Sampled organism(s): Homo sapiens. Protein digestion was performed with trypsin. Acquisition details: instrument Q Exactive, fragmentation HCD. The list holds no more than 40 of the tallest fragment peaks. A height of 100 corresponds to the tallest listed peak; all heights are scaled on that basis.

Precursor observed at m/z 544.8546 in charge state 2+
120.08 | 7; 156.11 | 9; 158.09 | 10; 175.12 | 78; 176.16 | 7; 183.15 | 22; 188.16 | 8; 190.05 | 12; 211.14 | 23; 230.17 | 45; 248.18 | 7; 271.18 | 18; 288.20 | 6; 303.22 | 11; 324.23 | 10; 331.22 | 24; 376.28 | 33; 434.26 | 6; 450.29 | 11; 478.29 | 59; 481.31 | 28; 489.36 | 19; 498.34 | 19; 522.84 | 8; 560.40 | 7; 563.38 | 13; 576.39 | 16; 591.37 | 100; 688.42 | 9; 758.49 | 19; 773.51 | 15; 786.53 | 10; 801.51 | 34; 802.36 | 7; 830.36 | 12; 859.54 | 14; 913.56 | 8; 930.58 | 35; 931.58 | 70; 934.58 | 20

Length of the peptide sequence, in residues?
A total of 7 residues.

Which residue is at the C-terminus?
Arginine, R.

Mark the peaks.
175.12 = y1; 288.20 = y2; 498.34 = y4; 758.49 = y6; 331.22 = b1; 478.29 = b2; 591.37 = b3; 688.42 = b4; 801.51 = b5; 158.09 = y1-NH3; 271.18 = y2-NH3; 481.31 = y4-NH3; 303.22 = a1; 450.29 = a2; 563.38 = a3; 773.51 = a5; 183.15 = int LP-CO; 211.14 = int LP; 324.23 = int LPL; 120.08 = Imm-F; 230.17 = intact tag

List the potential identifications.
(+229.16)-TFLPLLR
How sure: firm, 99%
Also possible: none close

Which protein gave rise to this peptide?
17-beta-hydroxysteroid dehydrogenase type 2 (HSD17B2, P37059), residues 202 to 208.

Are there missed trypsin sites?
Missed sites: 0.